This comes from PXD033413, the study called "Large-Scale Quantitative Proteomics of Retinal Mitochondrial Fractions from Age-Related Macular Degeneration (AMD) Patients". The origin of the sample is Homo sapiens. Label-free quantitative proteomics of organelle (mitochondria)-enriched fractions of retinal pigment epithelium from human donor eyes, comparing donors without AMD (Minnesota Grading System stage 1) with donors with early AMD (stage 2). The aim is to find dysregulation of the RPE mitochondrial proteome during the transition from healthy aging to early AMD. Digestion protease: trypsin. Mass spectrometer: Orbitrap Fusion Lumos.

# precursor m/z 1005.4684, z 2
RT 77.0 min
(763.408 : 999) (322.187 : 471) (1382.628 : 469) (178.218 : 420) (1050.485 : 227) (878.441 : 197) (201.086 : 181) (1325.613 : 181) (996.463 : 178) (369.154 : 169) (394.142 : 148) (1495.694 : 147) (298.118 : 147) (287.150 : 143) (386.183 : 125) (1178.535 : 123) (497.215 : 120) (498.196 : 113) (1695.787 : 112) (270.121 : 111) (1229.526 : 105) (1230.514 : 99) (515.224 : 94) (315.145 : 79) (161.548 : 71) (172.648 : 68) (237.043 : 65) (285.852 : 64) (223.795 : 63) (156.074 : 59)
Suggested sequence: QWAEIGFQGDDPKTDFR (prob. 99%)
Mods: none
Precursor error: -2.8 ppm
Bonds covered: 10 of 16
Protein match: ELMO domain-containing protein 2 (ELMOD2, Q8IZ81)
Location: 151-167
Protein's organism: Homo sapiens
Precursor neutral mass: 2008.922 Da
Residues whose order the peaks leave open: Q1-W2, G9-D10, P12-D15, F16-R17
Assignments: y2 = 322.19, y6 = 763.41, y7 = 878.44, y9 = 1050.49, y10 = 1178.54, y11 = 1325.61, y12 = 1382.63, y15 = 1695.79, b2 = 315.15, b3 = 386.18, b4 = 515.22, b2-NH3 = 298.12, b3-NH3 = 369.15, b4-H2O = 497.22, b4-NH3 = 498.20, b11-H2O = 1229.53, b11-NH3 = 1230.51, a2 = 287.15, parent-H2O 2+ = 996.46, int(AE) = 201.09